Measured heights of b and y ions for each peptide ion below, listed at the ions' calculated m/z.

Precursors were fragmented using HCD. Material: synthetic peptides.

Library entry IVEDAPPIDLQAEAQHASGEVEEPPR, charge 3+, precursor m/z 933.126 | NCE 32
> 175.119 9 <y1>
> 213.160 40 <b2>
> 272.172 4 <y2>
> 342.202 7 <b3>
> 369.224 68 <y3>
> 457.229 16 <b4>
> 498.267 14 <y4>
> 528.266 7 <b5>
> 604.289 7 <y11^2>
> 625.319 2 <b6>
> 627.310 8 <y5>
> 703.837 2 <y13^2>
> 722.372 1 <b7>
> 726.378 10 <y6>
> 768.358 2 <y14^2>
> 803.876 6 <y15^2>
> 855.421 3 <y7>
> 864.434 8 <b16^2>
> 867.906 4 <y16^2>
> 912.442 12 <y8>
> 924.448 12 <y17^2>
> 981.961 10 <y18^2>
> 999.474 26 <y9>
> 1038.503 4 <y19^2>
> 1063.567 9 <b10>
> 1070.511 24 <y10>
> 1087.030 27 <y20^2>
> 1135.556 100 <y21^2>
> 1171.075 13 <y22^2>
> 1207.570 20 <y11>
> 1228.588 3 <y23^2>
> 1293.109 4 <y24^2>
> 1335.629 8 <y12>
> 1342.644 1 <y25^2>
> 1406.666 11 <y13>
> 1535.708 8 <y14>
> 1606.746 9 <y15>
> 1734.804 4 <y16>
> 1847.888 4 <y17>
> 1962.915 2 <y18>

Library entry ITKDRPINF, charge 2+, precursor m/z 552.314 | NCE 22
> 445.248 75 <y7^2>
> 469.775 50 <b8^2>
> 495.772 100 <y8^2>
> 761.394 25 <y6>
> 889.489 50 <y7>

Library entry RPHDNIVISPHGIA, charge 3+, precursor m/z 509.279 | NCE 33
> 196.114 3 <b3^2>
> 253.627 17 <b4^2>
> 254.161 23 <b2>
> 260.160 1 <y3>
> 310.649 100 <b5^2>
> 347.698 2 <y7^2>
> 367.191 46 <b6^2>
> 391.220 5 <b3>
> 397.219 27 <y4>
> 416.725 11 <b7^2>
> 473.267 3 <b8^2>
> 494.272 40 <y5>
> 506.247 16 <b4>
> 516.783 2 <b9^2>
> 565.309 2 <b10^2>
> 581.304 22 <y6>
> 620.290 63 <b5>
> 633.839 2 <b11^2>
> 662.349 2 <b12^2>
> 694.388 29 <y7>
> 733.374 44 <b6>
> 793.457 16 <y8>
> 832.442 12 <b7>
> 945.526 1 <b8>

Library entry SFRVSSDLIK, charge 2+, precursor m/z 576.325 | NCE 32
> 147.113 62 <y1>
> 260.197 21 <y2>
> 373.281 13 <y3>
> 390.188 10 <b7^2>
> 391.209 5 <b3>
> 446.730 5 <b8^2>
> 662.372 3 <y6>
> 761.440 3 <y7>
> 779.368 100 <b7>
> 892.452 85 <b8>
> 1005.536 36 <b9>

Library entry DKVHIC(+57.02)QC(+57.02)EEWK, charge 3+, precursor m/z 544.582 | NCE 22
> 147.113 34 <y1>
> 244.129 7 <b2>
> 333.192 73 <y2>
> 377.189 23 <b6^2>
> 441.219 20 <b7^2>
> 462.235 11 <y3>
> 480.257 51 <b4>
> 520.202 40 <y7^2>
> 521.234 9 <b8^2>
> 576.744 43 <y8^2>
> 585.755 22 <b9^2>
> 591.277 10 <y4>
> 593.341 17 <b5>
> 645.274 26 <y9^2>
> 650.276 100 <b10^2>
> 694.808 82 <y10^2>
> 743.316 23 <b11^2>
> 751.308 28 <y5>
> 879.367 20 <y6>
> 1039.397 6 <y7>

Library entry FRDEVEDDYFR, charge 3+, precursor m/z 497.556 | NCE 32
> 175.119 17 <y1>
> 243.129 3 <y3^2>
> 274.627 7 <b4^2>
> 304.177 4 <b2>
> 322.187 30 <y2>
> 324.161 2 <b5^2>
> 419.204 12 <b3>
> 485.251 47 <y3>
> 548.246 100 <b4>
> 600.278 34 <y4>
> 647.315 47 <b5>
> 715.305 58 <y5>
> 776.357 10 <b6>
> 844.347 22 <y6>
> 891.384 3 <b7>
> 1006.411 6 <b8>

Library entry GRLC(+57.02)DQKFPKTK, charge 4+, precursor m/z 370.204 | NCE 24
> 214.130 25 <b2>
> 248.160 17 <y2>
> 292.848 42 <y7^3>
> 327.214 25 <b3>
> 374.739 17 <y6^2>
> 376.255 8 <y3>
> 438.769 8 <y7^2>
> 444.568 8 <b11^3>
> 473.308 33 <y4>
> 487.245 17 <b4>
> 496.282 25 <y8^2>
> 503.250 25 <b8^2>
> 602.271 100 <b5>
> 620.377 8 <y5>
> 730.330 8 <b6>

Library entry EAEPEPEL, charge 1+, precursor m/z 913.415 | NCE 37
> 132.102 1 <y1>
> 201.087 14 <b2>
> 261.145 13 <y2>
> 330.130 4 <b3>
> 358.197 100 <y3>
> 427.182 3 <b4>
> 487.240 1 <y4>
> 584.293 2 <y5>

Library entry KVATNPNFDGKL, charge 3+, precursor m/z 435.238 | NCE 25
> 132.102 8 <y1>
> 228.171 3 <b2>
> 260.197 3 <y2>
> 290.160 6 <y5^2>
> 299.208 6 <b3>
> 306.179 2 <b6^2>
> 317.218 22 <y3>
> 363.201 5 <b7^2>
> 395.708 100 <y7^2>
> 400.255 13 <b4>
> 432.245 26 <y4>
> 436.735 3 <b8^2>
> 514.298 43 <b5>
> 579.314 38 <y5>
> 611.351 2 <b6>
> 693.357 10 <y6>
> 725.394 7 <b7>
> 790.409 4 <y7>

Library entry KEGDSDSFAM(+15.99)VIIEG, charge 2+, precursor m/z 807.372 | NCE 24
> 205.082 17 <y2>
> 318.166 34 <y3>
> 430.193 2 <b4>
> 431.250 7 <y4>
> 469.199 3 <b9^2>
> 530.318 2 <y5>
> 542.716 46 <b10^2>
> 592.250 100 <b11^2>
> 632.252 4 <b6>
> 648.792 78 <b12^2>
> 705.334 30 <b13^2>
> 719.284 3 <b7>
> 769.856 22 <b14^2>
> 866.353 7 <b8>
> 937.390 10 <b9>
> 1084.425 24 <b10>
> 1183.494 54 <b11>
> 1296.578 67 <b12>
> 1409.662 21 <b13>